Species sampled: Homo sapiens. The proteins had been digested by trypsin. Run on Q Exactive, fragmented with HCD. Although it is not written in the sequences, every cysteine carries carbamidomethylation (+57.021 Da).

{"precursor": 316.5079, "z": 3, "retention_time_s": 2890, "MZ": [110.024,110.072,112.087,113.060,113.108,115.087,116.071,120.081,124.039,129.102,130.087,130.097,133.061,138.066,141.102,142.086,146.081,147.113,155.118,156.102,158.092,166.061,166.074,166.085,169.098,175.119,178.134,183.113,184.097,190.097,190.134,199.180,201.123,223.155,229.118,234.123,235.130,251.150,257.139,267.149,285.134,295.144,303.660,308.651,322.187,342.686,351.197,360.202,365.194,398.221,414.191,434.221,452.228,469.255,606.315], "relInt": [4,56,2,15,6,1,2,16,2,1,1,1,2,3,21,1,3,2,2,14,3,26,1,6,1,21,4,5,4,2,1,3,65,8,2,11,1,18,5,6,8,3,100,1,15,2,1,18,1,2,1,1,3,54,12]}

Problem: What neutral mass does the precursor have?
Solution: 946.502 Da, found by subtracting 1.00728 from the m/z and multiplying the difference by 3.

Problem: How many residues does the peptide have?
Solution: Length: 7 residues.

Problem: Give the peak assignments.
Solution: 175.119 is y1 +R; 322.187 is y2 +F; 469.255 is y3 +F; 235.130 is y3++; 606.315 is y4 +H; 303.660 is y4++; 360.202 is y5++ +I; 229.118 is b2 +DI; 158.092 is y1-NH3; 452.228 is y3-NH3; 295.144 is y4-NH3++; 201.123 is a2; 223.155 is internal-IH-CO; 251.150 is internal-IH; 257.139 is internal-HF-CO; 285.134 is internal-HF; 398.221 is internal-IHF; 110.072 is imm(H); 112.087 is imm(R-NH3); 120.081 is imm(F)

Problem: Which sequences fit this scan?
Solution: DIIHFFR (prob. 99%)

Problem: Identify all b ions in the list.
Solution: b2.

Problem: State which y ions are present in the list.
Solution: y1, y2, y3, y4 and y5.